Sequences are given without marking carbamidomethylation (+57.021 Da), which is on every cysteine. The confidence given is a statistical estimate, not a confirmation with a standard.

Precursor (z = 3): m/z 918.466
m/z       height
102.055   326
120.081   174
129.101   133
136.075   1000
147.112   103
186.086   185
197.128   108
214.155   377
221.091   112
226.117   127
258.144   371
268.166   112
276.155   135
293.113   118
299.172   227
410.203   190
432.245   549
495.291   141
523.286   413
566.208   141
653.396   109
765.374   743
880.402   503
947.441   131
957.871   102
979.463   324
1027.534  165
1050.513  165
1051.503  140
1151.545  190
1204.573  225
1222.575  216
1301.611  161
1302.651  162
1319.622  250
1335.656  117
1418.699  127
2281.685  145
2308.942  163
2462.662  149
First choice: QIGQILTSEGYEVIATAVDGFEGVEK (99%)
Modified residues: none | Formula: C122H193N29O43 | Bond coverage: 14 of 25 | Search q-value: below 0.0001 | Residues whose order the peaks leave open: Q1-G3, Q4-L6, T7-G10, Y11-E12, G20-E22, G23-V24
Ion assignments:
147.112 → y1
276.155 → y2
432.245 → y4
765.374 → y7
880.402 → y8
979.463 → y9
1050.513 → y10
1151.545 → y11
1222.575 → y12
1335.656 → y13
299.172 → b3
653.396 → b6
1027.534 → b10
1319.622 → b12
1418.699 → b13
129.101 → y1-18
258.144 → y2-18
1204.573 → y12-18
410.203 → b4-17
523.286 → b5-17
1301.611 → b12-18
214.155 → a2
186.086 → internal GQ
221.091 → internal GY
293.113 → internal YE
102.055 → E immonium
120.081 → F immonium
136.075 → Y immonium

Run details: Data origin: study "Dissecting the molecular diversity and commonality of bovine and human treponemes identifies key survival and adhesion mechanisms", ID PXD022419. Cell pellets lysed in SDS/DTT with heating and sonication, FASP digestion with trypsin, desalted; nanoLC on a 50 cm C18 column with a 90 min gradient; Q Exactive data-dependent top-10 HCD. Sample conditions: material: cell pellet. The protein sample was treated with trypsin for digestion. Instrument for these spectra: Q Exactive.